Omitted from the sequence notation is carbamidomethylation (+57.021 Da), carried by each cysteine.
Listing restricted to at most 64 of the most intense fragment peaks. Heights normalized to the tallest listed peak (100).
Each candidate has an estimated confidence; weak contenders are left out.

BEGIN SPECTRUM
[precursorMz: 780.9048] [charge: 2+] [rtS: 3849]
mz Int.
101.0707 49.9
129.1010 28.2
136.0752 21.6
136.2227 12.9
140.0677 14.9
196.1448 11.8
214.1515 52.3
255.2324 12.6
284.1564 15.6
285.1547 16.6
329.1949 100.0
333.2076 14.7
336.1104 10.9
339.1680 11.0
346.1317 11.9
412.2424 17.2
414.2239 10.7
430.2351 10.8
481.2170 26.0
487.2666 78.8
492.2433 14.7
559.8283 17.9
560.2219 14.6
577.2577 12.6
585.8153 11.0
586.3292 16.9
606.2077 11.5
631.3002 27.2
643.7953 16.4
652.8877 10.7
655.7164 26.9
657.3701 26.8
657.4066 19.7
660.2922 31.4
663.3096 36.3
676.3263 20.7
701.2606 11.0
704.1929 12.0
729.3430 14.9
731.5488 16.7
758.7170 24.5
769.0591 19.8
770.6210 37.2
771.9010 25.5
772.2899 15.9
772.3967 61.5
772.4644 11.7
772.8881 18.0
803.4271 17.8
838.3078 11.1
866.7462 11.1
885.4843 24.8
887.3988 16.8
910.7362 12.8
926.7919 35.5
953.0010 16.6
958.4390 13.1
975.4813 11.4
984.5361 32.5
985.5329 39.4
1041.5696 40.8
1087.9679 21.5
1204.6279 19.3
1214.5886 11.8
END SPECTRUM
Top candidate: QLDYGVDIAVGTPGR
Assignment confidence: very likely, 95%
Elemental formula: C68H109N19O23
Matched intensity: 48%
Bond coverage: 9 of 14
Protein: DEAD-box ATP-dependent RNA helicase 53 (L484_017721, W9T057)
Position in protein: 220-234
Measured neutral mass: 1559.795 Da
Explained peaks: 101.0707 a1; 136.0752 Y immonium; 214.1515 a2; 329.1949 y3; 339.1680 b3-H2O; 430.2351 y4; 487.2666 y5; 577.2577 b5; 586.3292 y6; 657.3701 y7; 676.3263 b6; 771.9010 precursor-H2O(2+); 772.3967 precursor-NH3(2+); 885.4843 y9; 887.3988 b8-NH3; 958.4390 b9-NH3; 975.4813 b9; 984.5361 y10; 985.5329 y10 M+1; 1041.5696 y11; 1204.6279 y12; 1214.5886 b12-H2O

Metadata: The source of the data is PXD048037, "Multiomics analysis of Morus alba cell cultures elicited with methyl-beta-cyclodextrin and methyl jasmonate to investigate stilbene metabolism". The sample analysed here came from Morus alba. Proteolytic enzyme: trypsin. The peptide ions were fragmented by CID; the mass spectrometer was 6550 iFunnel Q-TOF LC/MS.